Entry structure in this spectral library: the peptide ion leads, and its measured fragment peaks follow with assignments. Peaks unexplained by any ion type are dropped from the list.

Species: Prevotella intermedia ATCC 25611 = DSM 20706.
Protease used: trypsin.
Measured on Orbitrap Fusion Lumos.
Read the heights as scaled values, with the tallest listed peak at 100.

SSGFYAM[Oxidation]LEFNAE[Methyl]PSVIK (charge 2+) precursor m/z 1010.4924
- 543.3500 (100) [y5]
- 1147.5985 (26) [y10]
- 351.1660 (26) [a4]
- 1018.5571 (24) [y9]
- 1260.6819 (22) [y11]
- 1414.7550 (18) [y13-CH4SO]
- 136.0754 (17) [imm Y]
- 214.0820 (17) [b3-H2O]
- 1343.7179 (16) [y12-CH4SO]
- 120.0804 (15) [imm F]
- 284.1605 (15) [internal PSV]
- 871.4869 (14) [y8]
- 757.4448 (14) [y7]
- 686.4092 (13) [y6]
- 260.1967 (12) [y2]
- 333.1558 (12) [internal FNA]
- 397.2442 (11) [internal PSVI]
- 232.0927 (11) [b3]
- 266.1498 (10) [internal PSV-H2O]
- 1478.7550 (10) [y13]
- 379.1610 (10) [b4]
- 1407.7205 (10) [y12]
- 129.1019 (9) [y1-H2O]
- 524.2143 (9) [b5-H2O]
- 147.1126 (8) [y1]
- 382.1430 (7) [internal YAM[Oxidation]]
- 292.1295 (7) [internal SGF]
- 595.2524 (7) [b6-H2O]
- 368.1600 (7) [internal GFY]
- 261.1264 (6) [internal M[Oxidation]L]
- 219.0793 (6) [internal AM[Oxidation]]
- 938.4186 (5) [b9-CH4SO]
- 390.1700 (5) [internal M[Oxidation]LE]
- 130.0859 (5) [y1-NH3]
- 760.2960 (5) [b7]
- 696.2985 (5) [b7-CH4SO]
- 361.1507 (5) [b4-H2O]
- 359.2654 (5) [y3]
- 1577.8120 (5) [y14-CH4SO]
- 525.3389 (4) [y5-H2O]
- 446.2971 (4) [y4]
- 462.1992 (4) [internal EFNA]
- 175.0712 (4) [b2]
- 329.1469 (4) [internal NAE[Methyl]]
Confidence: 90%

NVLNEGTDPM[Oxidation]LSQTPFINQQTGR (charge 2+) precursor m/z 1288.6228
- 1060.5541 (100) [y9]
- 1669.8662 (43) [y15-CH4SO]
- 1376.6920 (43) [y12]
- 1161.6021 (43) [y10]
- 703.3480 (39) [y6]
- 1733.8633 (34) [y15]
- 214.1186 (34) [b2]
- 186.1237 (24) [a2]
- 589.3065 (20) [y5]
- 816.4301 (17) [y7]
- 1489.7769 (17) [y13]
- 461.2475 (15) [y4]
- 245.0950 (14) [internal PM[Oxidation]]
- 327.2031 (12) [b3]
- 570.2899 (12) [b5]
- 867.4396 (10) [y15++]
- 686.3231 (10) [y6-NH3]
- 1043.5280 (9) [y9-NH3]
- 232.1407 (9) [y2]
- 333.1884 (8) [y3]
- 357.1768 (7) [internal LNE]
- 175.1190 (7) [y1]
- 244.0931 (6) [internal NE]
Confidence: 95%